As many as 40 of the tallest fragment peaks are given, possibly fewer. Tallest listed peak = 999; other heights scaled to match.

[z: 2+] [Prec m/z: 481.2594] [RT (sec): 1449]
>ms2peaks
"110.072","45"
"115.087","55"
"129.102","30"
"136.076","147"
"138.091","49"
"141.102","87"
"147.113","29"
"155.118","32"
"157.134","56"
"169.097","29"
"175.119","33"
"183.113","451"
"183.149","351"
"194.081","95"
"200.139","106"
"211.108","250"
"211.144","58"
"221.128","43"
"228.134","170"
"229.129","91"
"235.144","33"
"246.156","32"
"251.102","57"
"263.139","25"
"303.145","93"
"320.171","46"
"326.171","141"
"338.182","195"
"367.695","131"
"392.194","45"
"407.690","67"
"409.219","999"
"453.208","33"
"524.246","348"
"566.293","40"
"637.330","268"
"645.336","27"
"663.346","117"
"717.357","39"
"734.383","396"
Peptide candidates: {"LNPLDYRA": 0.99}
Formula: C43H68N12O13; Theoretical neutral mass: 960.5029 Da; Error: +1.4 ppm; Share of listed intensity explained: 68%; Bond coverage: 5 of 7; Protein match: C4a anaphylatoxin (LOC100059239, A0A9L0R7H5); Protein's organism: Equus caballus; Termini: one end was not made by the enzyme; Order not shown by the fragments: L1-N2, R7-A8
Annotation: Y immonium (136.076), int(PL-CO) (183.149), a_2 (200.139), b_2-NH3 (211.108), int(PL) (211.144), b_2 (228.134), y_2-NH3 (229.129), y_2 (246.156), int(YR) (320.171), int(PLD) (326.171), y_6^2+ (367.695), y_3-NH3 (392.194), y_3 (409.219), y_4 (524.246), y_5 (637.330), int(PLDYR) (645.336), y_6-NH3 (717.357), y_6 (734.383)

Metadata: The sample was sourced from Equus caballus. Synovial fluid from horses with varying osteoarthritis severity was analysed by label-free proteomics, both native and after ProteoMiner depletion. The study aims to find protein markers that stratify osteoarthritis severity. Sample details: material: synovial fluid; extract: ProteoMiner depleted. Proteolytic enzyme: trypsin. The measurements were made on Q Exactive.